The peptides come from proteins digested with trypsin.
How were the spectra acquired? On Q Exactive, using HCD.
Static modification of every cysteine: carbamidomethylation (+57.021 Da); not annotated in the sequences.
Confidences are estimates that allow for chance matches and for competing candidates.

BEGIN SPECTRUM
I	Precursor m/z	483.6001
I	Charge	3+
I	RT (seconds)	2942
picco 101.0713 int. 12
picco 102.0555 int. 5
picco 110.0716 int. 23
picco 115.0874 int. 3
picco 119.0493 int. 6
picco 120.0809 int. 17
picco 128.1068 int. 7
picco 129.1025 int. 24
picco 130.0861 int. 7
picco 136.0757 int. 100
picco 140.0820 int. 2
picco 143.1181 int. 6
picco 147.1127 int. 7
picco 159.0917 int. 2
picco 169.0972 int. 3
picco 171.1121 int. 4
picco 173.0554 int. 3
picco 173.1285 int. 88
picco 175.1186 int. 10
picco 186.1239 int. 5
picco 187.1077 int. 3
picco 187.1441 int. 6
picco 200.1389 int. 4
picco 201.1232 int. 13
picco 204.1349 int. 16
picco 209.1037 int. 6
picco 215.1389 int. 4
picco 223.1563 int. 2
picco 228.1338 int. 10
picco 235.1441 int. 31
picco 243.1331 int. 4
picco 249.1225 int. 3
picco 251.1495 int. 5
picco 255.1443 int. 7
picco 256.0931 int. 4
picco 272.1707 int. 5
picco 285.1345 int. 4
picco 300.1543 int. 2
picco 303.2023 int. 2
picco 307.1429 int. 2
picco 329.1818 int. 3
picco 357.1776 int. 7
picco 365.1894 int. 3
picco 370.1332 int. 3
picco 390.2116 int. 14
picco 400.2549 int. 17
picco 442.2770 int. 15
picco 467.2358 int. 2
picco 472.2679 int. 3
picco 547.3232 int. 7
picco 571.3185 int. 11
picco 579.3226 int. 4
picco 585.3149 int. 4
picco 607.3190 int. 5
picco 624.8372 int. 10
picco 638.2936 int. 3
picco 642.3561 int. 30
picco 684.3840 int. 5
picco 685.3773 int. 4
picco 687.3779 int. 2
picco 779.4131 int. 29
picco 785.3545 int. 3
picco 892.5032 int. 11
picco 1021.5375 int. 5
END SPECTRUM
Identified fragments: 175.1186 is y1+, 272.1707 is y2+, 442.2770 is y4+, 571.3185 is y5+, 642.3561 is y6+, 779.4131 is y7+, 390.2116 is y7++, 892.5032 is y8+, 1021.5375 is y9+, 624.8372 is y12++, 201.1232 is b2+, 255.1443 is y2-NH3+, 173.1285 is a2+, 143.1181 is int. GL-CO, 171.1121 is int. GL, 209.1037 is int. HA, 215.1389 is int. LE-CO, 223.1563 is int. LH-CO, 228.1338 is int. GGL, 243.1331 is int. LE, 251.1495 is int. LH, 300.1543 is int. GLE, 357.1776 is int. GGLE, 102.0555 is immonium E, 110.0716 is immonium H
Top hit: TVGGLELHAEGLPR - 0.99
Elemental formula: C63H105N19O20; Calculated mass: 1447.7783 Da; Share of listed intensity explained: 48%; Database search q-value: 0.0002; Precursor neutral mass: 1447.778 Da